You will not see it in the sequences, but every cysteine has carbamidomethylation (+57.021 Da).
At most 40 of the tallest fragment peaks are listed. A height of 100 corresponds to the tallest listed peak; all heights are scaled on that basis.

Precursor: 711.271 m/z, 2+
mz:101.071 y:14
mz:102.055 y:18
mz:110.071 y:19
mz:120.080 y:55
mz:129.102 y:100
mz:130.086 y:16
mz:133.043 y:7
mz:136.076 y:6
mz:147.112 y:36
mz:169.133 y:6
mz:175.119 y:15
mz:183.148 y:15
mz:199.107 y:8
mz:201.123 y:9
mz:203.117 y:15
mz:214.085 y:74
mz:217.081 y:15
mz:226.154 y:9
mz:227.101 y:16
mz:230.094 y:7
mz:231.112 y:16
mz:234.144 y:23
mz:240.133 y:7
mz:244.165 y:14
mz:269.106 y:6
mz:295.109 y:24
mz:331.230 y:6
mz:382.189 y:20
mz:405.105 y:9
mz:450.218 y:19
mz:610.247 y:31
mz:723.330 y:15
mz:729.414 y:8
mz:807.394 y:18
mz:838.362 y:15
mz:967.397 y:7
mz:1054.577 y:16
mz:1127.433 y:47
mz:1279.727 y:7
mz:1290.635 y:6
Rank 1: FM[Oxidation]CEDICTDSK
ID confidence: 99%
Modified residues: oxidation on M2 | Chemical formula: C56H88N14O23S3 | Monoisotopic mass: 1420.5309 Da | Matched intensity: 56% | Bonds covered: 8 of 10 | Measured neutral mass: 1420.527 Da | Residues the ladder does not order: F1-M2, T8-D9
Interpreted peaks: 147.112 is y1 +K; 234.144 is y2 +S; 450.218 is y4 +TD; 610.247 is y5 +C; 723.330 is y6 +I; 838.362 is y7 +D; 967.397 is y8 +E; 1127.433 is y9 +C; 295.109 is b2 +FM[Oxidation]; 129.102 is y1-H2O; 130.086 is y1-NH3; 231.112 is b2-CH4SO; 405.105 is internal-CED; 102.055 is E immonium; 120.080 is F immonium; 133.043 is C(cam) immonium

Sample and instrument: Organism of origin: Mytilus edulis. Experimental condition: material: digestive gland mitochondria; extract: phosphoprotein enrichment; treatment: normoxic control. Enzymatic digestion was performed using trypsin. Tandem mass spectra were obtained on Q Exactive.